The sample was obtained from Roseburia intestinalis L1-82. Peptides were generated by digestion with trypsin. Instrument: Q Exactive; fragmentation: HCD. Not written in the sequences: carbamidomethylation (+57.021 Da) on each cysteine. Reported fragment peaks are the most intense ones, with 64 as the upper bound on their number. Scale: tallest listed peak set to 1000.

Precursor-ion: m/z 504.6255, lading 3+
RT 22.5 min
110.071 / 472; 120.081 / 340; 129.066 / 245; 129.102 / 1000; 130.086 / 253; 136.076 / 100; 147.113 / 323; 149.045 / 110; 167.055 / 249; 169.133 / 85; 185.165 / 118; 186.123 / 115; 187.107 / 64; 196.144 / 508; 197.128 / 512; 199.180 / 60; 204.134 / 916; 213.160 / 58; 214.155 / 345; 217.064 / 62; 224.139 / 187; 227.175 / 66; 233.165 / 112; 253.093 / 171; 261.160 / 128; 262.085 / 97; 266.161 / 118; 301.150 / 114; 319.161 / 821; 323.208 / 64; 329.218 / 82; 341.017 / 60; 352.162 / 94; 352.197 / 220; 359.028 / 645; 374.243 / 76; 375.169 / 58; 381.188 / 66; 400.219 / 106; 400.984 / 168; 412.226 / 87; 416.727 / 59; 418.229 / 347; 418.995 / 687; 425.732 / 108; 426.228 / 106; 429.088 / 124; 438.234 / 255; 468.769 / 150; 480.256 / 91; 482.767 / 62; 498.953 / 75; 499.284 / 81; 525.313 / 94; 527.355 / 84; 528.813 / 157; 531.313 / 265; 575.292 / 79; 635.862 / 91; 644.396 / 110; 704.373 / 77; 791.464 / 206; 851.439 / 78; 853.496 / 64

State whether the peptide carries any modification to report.
Yes, specifically deamidation on N11.

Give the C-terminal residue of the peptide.
It is lysine (K).

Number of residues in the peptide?
Peptide length = 13 residues.

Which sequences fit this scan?
* QIVDHKFILVN(deam)GK (confidence 99%)

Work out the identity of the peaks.
H immonium	110.071
F immonium	120.081
y1-18	129.102
y1-17	130.086
y1	147.113
internal-IV-28	185.165
y2-18	186.123
y2-17	187.107
internal-IL-28	199.180
y2	204.134
internal-IV	213.160
a2	214.155
b2-18	224.139
internal-IL	227.175
internal-FI-28	233.165
internal-DH	253.093
internal-FI	261.160
y5^2	266.161
y3-18	301.150
y3	319.161
b3-18	323.208
internal-VDH	352.162
b6-18^2	352.197
internal-FIL	374.243
internal-DHK	381.188
y4-18	400.219
y4	418.229
b7-18^2	425.732
b7-17^2	426.228
b4-18	438.234
internal-VDHK	480.256
b8-17^2	482.767
precursor-17^3	498.953
precursor-17^3 isotope	499.284
y9^2	528.813
y5	531.313
b5-18	575.292
y11^2	635.862
y6	644.396
b6-17	704.373
y7	791.464
b7-17	851.439

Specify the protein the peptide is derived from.
Small ribosomal subunit protein uS4 (rpsD, C7GCX6), residues 107 to 119.